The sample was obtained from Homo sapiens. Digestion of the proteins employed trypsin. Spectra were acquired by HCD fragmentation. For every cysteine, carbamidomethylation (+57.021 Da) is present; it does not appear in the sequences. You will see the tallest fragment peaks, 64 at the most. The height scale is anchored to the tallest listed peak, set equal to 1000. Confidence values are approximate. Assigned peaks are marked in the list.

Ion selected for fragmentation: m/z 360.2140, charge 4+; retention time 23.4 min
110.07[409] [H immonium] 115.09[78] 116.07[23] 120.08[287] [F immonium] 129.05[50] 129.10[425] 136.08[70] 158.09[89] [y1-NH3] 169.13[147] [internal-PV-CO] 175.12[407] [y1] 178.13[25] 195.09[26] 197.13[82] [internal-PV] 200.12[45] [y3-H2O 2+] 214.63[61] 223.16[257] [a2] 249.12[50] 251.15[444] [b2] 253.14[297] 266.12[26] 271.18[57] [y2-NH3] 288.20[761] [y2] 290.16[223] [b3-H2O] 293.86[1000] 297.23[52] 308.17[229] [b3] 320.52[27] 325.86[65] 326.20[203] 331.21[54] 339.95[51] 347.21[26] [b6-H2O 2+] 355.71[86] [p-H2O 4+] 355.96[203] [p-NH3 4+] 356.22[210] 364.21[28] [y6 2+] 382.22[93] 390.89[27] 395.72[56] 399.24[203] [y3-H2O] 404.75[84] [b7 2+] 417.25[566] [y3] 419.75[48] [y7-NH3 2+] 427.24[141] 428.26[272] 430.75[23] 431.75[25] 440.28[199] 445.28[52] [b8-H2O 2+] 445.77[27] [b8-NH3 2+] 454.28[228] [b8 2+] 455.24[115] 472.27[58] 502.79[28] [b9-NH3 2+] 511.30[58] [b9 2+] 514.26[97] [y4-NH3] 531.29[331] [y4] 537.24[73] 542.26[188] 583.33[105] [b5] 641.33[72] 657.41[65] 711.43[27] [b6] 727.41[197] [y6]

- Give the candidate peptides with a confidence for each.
  HLGFKKPVNELR, probability 0.99

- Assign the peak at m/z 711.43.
  The peak at m/z 711.43 is assigned to b6, which represents the first 6 residues (HLGFKK), charge 1+.